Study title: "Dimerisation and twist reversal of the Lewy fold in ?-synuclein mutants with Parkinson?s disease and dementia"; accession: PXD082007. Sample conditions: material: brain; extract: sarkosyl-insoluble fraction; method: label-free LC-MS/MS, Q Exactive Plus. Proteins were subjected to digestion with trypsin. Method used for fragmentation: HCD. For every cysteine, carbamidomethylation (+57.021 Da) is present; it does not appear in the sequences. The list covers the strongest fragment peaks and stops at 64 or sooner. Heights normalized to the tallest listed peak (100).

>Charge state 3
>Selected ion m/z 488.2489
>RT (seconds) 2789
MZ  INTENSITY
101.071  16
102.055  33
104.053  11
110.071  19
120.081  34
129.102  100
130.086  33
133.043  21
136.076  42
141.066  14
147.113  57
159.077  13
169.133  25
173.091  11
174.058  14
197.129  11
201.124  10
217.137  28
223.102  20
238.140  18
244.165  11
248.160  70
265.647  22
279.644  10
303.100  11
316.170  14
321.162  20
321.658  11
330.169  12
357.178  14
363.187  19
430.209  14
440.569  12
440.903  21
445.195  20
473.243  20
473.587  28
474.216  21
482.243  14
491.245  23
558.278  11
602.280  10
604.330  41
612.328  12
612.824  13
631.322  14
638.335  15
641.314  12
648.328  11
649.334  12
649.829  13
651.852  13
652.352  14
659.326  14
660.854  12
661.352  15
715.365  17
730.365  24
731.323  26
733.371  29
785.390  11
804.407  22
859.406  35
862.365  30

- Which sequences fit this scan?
  CQRLTAELQDTK [firm, 99%]

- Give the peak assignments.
  imm. Q 101.071; imm. E 102.055; y1-H2O 129.102; y1-NH3 130.086; a1 133.043; y1 147.113; y3-H2O²⁺ 173.091; b3²⁺ 223.102; y2 248.160; b4²⁺ 279.644; b5-H2O²⁺ 321.162; b5-NH3²⁺ 321.658; b5²⁺ 330.169; LQD internal 357.178; y3 363.187; b7²⁺ 430.209; b3 445.195; y4-NH3 474.216; precursor-H2O³⁺ 482.243; y4 491.245; b4 558.278; y5 604.330; b5-H2O 641.314; y11²⁺ 651.852; y11²⁺ isotope 652.352; b5 659.326; y6-H2O 715.365; b6 730.365; y6 733.371; y7 804.407; b7 859.406

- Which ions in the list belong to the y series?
  y1, y2, y3, y4, y5, y6, y7 and y11.